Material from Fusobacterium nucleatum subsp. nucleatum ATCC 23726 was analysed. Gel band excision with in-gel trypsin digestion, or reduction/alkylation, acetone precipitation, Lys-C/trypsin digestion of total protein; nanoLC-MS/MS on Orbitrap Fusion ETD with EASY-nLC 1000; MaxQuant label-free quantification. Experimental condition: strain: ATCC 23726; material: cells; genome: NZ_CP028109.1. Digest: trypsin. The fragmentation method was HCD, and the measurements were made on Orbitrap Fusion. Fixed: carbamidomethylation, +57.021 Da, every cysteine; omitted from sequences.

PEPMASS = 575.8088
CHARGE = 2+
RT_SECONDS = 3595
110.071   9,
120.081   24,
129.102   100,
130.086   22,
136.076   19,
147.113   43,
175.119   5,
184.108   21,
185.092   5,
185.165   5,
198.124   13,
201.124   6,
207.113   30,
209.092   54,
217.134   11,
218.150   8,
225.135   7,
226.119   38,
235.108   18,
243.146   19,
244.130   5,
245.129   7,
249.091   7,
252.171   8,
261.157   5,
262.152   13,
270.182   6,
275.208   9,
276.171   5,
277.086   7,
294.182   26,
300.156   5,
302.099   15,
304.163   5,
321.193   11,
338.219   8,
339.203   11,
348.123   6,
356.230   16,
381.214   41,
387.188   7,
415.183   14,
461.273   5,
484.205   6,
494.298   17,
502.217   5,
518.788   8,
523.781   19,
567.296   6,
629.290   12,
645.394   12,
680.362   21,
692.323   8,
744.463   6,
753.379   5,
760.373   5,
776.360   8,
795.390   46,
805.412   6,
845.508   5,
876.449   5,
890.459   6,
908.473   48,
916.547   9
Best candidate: NKLDGEISFK
Confidence: very strong, 99%
Monoisotopic mass: 1149.6030 Da | Mass error: +0.1 ppm | Matched intensity: 64% | Organism: Fusobacterium nucleatum | Order taken from the database: G5-E6
Peak identities: 120.081 (F immonium); 129.102 (y1-18); 130.086 (y1-17); 147.113 (y1); 201.124 (internal IS); 207.113 (internal SF-28); 225.135 (b2-18); 226.119 (b2-17); 235.108 (internal SF); 243.146 (b2); 276.171 (y2-18); 294.182 (y2); 300.156 (internal GEI); 302.099 (internal DGE); 338.219 (b3-18); 339.203 (b3-17); 356.230 (b3); 381.214 (y3); 387.188 (internal GEIS); 415.183 (internal LDGE); 494.298 (y4); 518.788 (y9^2); 567.296 (p-17^2); 680.362 (y6); 753.379 (b7-17); 795.390 (y7); 890.459 (y8-18); 908.473 (y8)